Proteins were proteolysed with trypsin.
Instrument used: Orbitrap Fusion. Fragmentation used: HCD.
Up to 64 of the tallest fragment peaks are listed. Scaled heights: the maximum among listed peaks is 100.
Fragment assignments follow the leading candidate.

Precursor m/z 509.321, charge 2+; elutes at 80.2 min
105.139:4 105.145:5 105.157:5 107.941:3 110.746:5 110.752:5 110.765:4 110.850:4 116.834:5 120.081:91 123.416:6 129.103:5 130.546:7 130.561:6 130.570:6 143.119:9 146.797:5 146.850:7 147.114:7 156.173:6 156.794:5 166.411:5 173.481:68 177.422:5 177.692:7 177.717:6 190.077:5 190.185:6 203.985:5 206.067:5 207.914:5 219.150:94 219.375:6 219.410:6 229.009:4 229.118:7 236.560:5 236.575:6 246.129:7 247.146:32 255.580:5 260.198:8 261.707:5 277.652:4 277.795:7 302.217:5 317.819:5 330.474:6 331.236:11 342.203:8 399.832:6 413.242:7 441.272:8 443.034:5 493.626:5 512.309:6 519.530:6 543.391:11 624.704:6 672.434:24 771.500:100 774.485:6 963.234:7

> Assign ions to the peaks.
147.114 = y1, 260.198 = y2, 331.236 = y3, 543.391 = y5, 672.434 = y6, 771.500 = y7, 247.146 = b2, 129.103 = y1-H2O, 219.150 = a2, 229.118 = VE internal, 342.203 = VEL internal, 413.242 = ELVA internal, 441.272 = VVEL internal, 120.081 = immonium F

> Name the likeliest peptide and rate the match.
FVVELVALK (prob. 99%)

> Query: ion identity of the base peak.
At m/z 771.500: y7, corresponding to the last 7 residues (VELVALK), charge 1+.

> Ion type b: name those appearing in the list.
b2.